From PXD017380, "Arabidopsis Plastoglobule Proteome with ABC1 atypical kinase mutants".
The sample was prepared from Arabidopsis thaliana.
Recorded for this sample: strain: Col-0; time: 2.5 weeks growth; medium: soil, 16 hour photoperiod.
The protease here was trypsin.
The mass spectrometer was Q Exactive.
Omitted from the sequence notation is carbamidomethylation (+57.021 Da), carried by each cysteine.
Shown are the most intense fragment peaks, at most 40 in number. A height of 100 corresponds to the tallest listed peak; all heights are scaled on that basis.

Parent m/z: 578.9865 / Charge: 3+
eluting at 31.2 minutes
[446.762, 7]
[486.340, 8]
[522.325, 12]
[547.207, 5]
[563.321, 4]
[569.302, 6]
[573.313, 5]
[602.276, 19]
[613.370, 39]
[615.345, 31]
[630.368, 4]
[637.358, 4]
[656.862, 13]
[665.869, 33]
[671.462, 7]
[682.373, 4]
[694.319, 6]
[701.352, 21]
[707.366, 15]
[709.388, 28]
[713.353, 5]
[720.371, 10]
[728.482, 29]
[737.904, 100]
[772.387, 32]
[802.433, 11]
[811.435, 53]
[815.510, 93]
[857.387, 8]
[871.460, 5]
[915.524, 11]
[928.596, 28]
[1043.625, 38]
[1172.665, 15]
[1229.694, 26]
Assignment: IFGSTGEDISGGKVVIR
ID confidence: almost certain, 99%
PTMs: none
Neutral mass: 1733.938 Da
Order not fixed by the main ion series: G12-K13, V14-R17
Matched peaks: 486.340 = y4, 573.313 = precursor-NH3³⁺, 615.345 = y12²⁺, 656.862 = y13-H2O²⁺, 665.869 = y13²⁺, 671.462 = y6, 709.388 = y14²⁺, 728.482 = y7, 737.904 = y15²⁺, 802.433 = y16-H2O²⁺, 811.435 = y16²⁺, 815.510 = y8, 928.596 = y9, 1043.625 = y10, 1172.665 = y11, 1229.694 = y12